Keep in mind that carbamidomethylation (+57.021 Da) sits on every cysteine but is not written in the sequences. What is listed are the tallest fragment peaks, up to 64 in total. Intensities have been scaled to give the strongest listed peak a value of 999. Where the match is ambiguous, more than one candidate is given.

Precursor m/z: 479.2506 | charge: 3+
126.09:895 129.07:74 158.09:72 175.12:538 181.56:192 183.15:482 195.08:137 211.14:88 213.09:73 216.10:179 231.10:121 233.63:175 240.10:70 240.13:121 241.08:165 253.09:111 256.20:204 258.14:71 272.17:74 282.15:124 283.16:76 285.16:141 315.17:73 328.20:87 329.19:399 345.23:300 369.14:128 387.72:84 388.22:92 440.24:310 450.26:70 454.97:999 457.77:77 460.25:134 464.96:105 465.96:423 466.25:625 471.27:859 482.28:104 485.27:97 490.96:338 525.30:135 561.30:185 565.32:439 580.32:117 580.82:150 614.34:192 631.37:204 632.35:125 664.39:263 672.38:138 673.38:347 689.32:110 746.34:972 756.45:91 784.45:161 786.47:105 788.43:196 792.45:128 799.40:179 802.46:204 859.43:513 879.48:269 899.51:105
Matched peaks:
imm. K(ac)-NH3	126.09
y4	466.25
y1	175.12
y5	565.32
y3	329.19
y8++	440.24
y8	879.48
y6	664.39
y4++	233.63
b2-H2O	241.08
y10-NH3++	580.82
y9++	525.30
b3-H2O	369.14
y7	792.45
a2	231.10
y10-H2O++	580.32
int(K[Acetyl]SQV)	485.27
y7-NH3++	388.22
y5++	283.16
y2	272.17
int(SQV)	315.17
y1-NH3	158.09
Likeliest peptide: EEQK[Acetyl]SQVVHGPR
Confidence: firm
Other possibilities: none close
Chemical formula: C60H98N20O21
Calculated mass: 1434.7215 Da
Mass error: +5.9 ppm
Share of listed intensity explained: 36%
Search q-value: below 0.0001
Protein's organism: Saccharomyces cerevisiae
Residues the ladder does not order: E1-Q3

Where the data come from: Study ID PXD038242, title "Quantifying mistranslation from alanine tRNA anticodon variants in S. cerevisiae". This one is from Saccharomyces cerevisiae. Cleaved with trypsin. Acquisition: HCD on Orbitrap Eclipse.